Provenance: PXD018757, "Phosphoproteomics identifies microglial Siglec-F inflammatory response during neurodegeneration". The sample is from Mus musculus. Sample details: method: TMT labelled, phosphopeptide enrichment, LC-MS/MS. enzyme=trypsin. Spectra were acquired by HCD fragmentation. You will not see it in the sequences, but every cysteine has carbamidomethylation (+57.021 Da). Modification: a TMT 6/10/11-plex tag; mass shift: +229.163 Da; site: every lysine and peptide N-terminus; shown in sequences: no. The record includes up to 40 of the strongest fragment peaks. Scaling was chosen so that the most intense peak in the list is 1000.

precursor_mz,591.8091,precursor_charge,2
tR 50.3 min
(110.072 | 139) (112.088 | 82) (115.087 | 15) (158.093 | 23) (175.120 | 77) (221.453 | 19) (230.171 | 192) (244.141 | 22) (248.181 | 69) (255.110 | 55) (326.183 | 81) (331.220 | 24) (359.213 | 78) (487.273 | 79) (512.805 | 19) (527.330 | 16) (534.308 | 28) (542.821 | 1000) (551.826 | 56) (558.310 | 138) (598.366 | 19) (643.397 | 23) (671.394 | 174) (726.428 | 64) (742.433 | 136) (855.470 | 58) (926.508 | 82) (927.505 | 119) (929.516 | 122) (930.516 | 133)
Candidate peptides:
1. EQALAVS(+79.97)R [99%]
Mods: phosphorylation on S7; Precursor mass error: +2.4 ppm; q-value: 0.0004; Organism: Mus musculus; Order taken from the database: V6-S7
Peaks accounted for: 112.088 = imm. R-NH3, 158.093 = y1-NH3, 175.120 = y1, 230.171 = intact tag, 244.141 = y2-H3PO4, 331.220 = a1, 359.213 = b1, 487.273 = b2, 527.330 = y5-H3PO4, 542.821 = prec-H3PO4++, 558.310 = b3, 598.366 = y6-H3PO4, 643.397 = a4, 671.394 = b4, 726.428 = y7-H3PO4, 742.433 = b5